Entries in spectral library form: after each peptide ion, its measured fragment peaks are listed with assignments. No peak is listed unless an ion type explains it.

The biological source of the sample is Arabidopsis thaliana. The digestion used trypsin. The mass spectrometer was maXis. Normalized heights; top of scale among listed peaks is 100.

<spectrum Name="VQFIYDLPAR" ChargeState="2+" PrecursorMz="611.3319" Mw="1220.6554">
<mz>1105.56 994.53 847.47 734.38 571.32 505.27 456.29 375.20 343.21 326.18 228.13 211.11</mz>
<h>20 45 39 63 9 11 100 12 27 12 13 15</h>
<label>"y9-NH3" "y8" "y7" "y6" "y5" "int. IYDL" "y4" "b3" "y3" "y3-NH3" "b2" "b2-NH3"</label>
</spectrum>
ID confidence: 99%